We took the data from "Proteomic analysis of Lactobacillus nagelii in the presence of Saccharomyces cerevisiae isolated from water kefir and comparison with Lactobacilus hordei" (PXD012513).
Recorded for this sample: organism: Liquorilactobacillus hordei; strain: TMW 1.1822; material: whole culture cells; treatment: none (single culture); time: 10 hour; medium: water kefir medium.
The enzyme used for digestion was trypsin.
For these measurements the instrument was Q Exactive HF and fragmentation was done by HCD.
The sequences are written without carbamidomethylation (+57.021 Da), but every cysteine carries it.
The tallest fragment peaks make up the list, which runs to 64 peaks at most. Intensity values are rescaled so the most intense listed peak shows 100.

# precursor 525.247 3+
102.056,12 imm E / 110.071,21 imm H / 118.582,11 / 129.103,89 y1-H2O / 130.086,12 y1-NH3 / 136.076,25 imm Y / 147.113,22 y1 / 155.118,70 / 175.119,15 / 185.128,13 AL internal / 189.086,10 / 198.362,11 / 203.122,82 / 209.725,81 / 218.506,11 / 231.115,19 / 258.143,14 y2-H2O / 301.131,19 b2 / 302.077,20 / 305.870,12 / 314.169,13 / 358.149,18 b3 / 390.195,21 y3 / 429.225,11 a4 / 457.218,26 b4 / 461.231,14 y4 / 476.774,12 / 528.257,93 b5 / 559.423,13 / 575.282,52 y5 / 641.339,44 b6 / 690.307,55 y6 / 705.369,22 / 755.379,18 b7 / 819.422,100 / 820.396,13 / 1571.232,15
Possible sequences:
1) YHGVALNEDNANEK (prob. 0.99)
Modified residues: none | Molecular formula: C66H100N20O25 | Backbone bonds with an ion: 11 of 13 | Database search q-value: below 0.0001 | Neutral mass: 1572.719 Da | Stretches of unproven order: Y1-H2, N12-E13